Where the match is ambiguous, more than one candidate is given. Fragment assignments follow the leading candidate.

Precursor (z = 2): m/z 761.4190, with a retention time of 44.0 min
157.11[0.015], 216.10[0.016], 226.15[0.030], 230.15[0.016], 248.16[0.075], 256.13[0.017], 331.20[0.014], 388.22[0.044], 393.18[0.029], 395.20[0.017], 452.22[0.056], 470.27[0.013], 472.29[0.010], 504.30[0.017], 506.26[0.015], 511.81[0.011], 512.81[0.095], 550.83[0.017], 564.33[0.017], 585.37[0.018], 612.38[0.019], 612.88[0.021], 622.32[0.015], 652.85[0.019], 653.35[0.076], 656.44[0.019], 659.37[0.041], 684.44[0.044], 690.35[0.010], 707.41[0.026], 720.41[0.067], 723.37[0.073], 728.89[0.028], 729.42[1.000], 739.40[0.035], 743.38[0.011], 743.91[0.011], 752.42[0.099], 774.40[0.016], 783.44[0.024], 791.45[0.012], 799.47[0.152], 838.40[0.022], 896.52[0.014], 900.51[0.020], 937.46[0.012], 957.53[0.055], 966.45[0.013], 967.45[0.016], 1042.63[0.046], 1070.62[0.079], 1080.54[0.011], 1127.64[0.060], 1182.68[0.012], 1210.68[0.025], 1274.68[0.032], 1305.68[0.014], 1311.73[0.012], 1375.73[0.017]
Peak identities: y2 +TK 248.16, y3 +M[+15.9949] 395.20, y4 +G 452.22, y6 +GI 622.32, y7 +T 723.37, y8 +D 838.40, y9 +V 937.46, b4 472.29, b5 +I 585.37, b6 +V 684.44, b7 +D 799.47, b8 +T 900.51, b9 +G 957.53, b10 +I 1070.62, b11 +G 1127.64, b11^2+ 564.33, b12 +M[+15.9949] 1274.68, b13 +T 1375.73, y2-18 230.15, y3-64 331.20, y4-64 388.22, y7-64 659.37, y8-64 774.40, b9-18^2+ 470.27, b12-64 1210.68, b13-64 1311.73, a6 656.44, a10 1042.63, p-64^2+ 729.42, p-18^2+ 752.42
Candidate peptides: {"RTLTIVDTGIGM[+15.9949]TK": 0.50, "RTLTLVDTGIGM[+15.9949]TK": 0.50}
Leucine and isoleucine cannot be told apart here.
Precursor neutral mass: 1520.823 Da

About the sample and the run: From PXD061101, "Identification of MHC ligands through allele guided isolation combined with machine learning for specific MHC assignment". Origin (species): Homo sapiens. Experimental condition: strain: LP-1; material: cell line MHC class I immunopeptides; extract: 35% acetonitrile C18 elution. Take into account that no protease digestion was applied to these peptides. Data were collected with HCD fragmentation on Q Exactive.